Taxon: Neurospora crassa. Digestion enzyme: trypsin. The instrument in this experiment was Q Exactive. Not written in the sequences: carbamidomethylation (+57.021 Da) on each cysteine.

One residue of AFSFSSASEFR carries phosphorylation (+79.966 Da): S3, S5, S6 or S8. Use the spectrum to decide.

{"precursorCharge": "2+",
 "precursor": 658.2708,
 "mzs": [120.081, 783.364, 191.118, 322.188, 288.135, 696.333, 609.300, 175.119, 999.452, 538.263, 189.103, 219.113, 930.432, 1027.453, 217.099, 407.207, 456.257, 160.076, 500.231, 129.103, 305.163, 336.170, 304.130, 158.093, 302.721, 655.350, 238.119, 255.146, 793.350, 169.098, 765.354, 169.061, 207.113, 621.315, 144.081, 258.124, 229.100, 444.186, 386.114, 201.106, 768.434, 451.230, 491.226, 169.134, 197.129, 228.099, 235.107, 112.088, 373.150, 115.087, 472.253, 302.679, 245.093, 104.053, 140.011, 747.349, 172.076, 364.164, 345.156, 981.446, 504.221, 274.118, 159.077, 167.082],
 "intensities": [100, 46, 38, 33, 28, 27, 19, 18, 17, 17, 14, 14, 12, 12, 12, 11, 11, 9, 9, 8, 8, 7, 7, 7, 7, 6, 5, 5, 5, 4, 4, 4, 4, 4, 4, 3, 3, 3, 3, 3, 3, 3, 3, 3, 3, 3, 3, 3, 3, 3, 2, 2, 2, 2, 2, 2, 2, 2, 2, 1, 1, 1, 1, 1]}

A modification at S3 accounts for b_3 at 386.114, y_7 at 783.364 and y_8 at 930.432, whereas one at S5 does not. It is S3, and not S6, that fits y_6 at 696.333, y_7 at 783.364 and y_8 at 930.432. A fit to y_5 at 609.300, y_6 at 696.333 and y_7 at 783.364 is obtained with S3 and not with S8. S3 carries the modification: AFS[+79.9663]FSSASEFR.

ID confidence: 0.99
Explained peaks: 112.088 is imm(R-NH3), 120.081 is imm(F), 158.093 is y_1-NH3, 159.077 is internal-SA, 175.119 is y_1, 191.118 is a_2, 207.113 is internal-FS-CO, 217.099 is internal-FS-H2O, 219.113 is b_2, 235.107 is internal-FS, 288.135 is b_3-H3PO4, 305.163 is y_2-NH3, 322.188 is y_2, 386.114 is b_3, 451.230 is y_3, 500.231 is y_9-H3PO4++, 538.263 is y_4, 609.300 is y_5, 696.333 is y_6, 765.354 is y_7-H2O, 783.364 is y_7, 930.432 is y_8, 999.452 is y_9-H3PO4